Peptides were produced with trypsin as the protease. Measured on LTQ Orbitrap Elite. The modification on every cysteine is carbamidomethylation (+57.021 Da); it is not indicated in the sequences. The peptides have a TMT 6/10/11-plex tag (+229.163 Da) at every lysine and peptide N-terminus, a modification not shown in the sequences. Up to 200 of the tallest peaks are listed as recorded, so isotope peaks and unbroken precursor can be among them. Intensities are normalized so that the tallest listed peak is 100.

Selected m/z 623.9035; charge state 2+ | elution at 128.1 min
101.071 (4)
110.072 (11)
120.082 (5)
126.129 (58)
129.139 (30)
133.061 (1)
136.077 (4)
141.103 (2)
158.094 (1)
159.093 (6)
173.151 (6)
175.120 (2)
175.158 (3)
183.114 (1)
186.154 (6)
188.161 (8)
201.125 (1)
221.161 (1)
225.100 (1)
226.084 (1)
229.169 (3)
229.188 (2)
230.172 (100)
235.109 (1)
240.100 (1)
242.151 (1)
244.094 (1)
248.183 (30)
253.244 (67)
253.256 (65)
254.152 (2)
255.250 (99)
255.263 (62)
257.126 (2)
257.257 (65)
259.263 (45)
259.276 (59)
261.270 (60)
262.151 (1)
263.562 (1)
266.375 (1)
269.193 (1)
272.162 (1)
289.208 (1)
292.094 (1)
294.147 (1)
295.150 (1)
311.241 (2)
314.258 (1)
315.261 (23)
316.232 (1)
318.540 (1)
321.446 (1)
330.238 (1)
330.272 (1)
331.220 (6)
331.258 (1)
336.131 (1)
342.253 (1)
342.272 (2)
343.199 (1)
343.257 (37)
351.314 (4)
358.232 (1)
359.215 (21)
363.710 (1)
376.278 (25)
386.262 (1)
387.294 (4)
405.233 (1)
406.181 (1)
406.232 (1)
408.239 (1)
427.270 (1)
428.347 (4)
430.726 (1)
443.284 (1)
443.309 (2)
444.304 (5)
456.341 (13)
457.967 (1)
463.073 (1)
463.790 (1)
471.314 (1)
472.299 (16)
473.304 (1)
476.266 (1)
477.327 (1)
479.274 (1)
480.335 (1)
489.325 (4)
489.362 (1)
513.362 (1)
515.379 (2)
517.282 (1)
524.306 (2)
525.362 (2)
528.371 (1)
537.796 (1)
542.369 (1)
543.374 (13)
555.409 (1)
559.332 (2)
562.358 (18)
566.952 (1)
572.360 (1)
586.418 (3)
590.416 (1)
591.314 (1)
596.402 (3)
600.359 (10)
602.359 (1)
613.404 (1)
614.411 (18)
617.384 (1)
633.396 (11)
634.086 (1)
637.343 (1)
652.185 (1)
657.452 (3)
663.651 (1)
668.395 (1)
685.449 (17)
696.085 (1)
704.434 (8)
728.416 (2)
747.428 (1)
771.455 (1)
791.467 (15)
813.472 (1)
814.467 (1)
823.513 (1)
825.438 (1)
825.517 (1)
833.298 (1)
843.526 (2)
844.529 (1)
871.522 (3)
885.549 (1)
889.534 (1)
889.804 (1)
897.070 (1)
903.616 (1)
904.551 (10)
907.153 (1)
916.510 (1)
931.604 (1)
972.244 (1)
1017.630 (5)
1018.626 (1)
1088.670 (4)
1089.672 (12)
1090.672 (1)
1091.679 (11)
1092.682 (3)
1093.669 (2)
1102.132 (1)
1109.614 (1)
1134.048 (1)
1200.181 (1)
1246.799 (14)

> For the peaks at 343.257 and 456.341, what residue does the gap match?
Delta = 113.084; match: leucine or isoleucine (L/I) (residue mass 113.084).

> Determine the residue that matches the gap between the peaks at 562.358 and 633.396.
The residue matching the gap of 71.038 is alanine (A), residue mass 71.037.

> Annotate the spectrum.
tag reporter = 126.129, tag reporter = 129.139, imm. W = 159.093, tag ion = 230.172, internal-ISA-H2O = 254.152, internal-ISA = 272.162, a1 = 315.261, internal-ISAA = 343.199, b1 = 343.257, y1 = 376.278, a2 = 428.347, b2 = 456.341, a3 = 515.379, b3-H2O = 525.362, b3 = 543.374, y2 = 562.358, a4 = 586.418, b4-H2O = 596.402, b4 = 614.411, y3 = 633.396, a5 = 657.452, b5 = 685.449, y4 = 704.434, y5 = 791.467, b6 = 871.522, y6 = 904.551, precursor = 1246.799

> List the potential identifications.
LISAAWK
Estimated confidence: 0.99

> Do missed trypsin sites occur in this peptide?
No site was missed.

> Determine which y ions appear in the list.
y1, y2, y3, y4, y5 and y6.

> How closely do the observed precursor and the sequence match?
The error is +5.9 ppm, given a calculated m/z of 623.8998.

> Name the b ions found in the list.
b1, b2, b3, b4, b5 and b6.